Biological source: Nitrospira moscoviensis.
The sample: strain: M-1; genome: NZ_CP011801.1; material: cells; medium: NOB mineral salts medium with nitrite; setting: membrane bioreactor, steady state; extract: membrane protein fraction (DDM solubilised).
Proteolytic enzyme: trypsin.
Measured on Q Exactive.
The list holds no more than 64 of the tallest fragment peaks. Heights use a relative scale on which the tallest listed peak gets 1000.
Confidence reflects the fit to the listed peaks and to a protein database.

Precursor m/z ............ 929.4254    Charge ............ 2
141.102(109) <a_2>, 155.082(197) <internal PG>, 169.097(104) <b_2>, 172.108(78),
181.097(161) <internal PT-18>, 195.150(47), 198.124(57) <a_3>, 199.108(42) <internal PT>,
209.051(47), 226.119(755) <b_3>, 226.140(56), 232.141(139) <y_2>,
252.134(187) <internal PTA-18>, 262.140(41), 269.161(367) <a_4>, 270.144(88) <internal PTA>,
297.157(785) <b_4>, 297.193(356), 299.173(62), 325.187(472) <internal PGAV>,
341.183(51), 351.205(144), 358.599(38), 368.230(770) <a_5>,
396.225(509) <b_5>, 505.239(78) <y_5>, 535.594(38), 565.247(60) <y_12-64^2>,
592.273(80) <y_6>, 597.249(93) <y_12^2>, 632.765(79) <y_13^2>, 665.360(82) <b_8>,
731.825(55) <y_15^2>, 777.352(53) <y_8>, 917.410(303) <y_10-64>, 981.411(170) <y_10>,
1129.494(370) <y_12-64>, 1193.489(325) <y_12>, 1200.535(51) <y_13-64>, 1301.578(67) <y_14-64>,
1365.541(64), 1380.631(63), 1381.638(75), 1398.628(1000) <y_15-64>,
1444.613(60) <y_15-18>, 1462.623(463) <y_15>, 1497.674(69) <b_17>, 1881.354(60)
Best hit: APGAVPTAPDGM[Oxidation]NASGSEGR, 0.99
Formula: C74H120N24O30S; Calculated monoisotopic mass: 1856.8323 Da; Mass error: +2.1 ppm; Backbone bonds with an ion: 12 of 19; Protein match: Peptidoglycan-associated protein (pal, A0A0K2GHI3); Protein positions: 47-66; Neutral mass: 1856.836 Da; Specificity: one end was not made by the enzyme; Order not shown by the fragments: A1-P2, P6-T7, P9-D10, G11-M12, N13-A14, G16-S17, G19-R20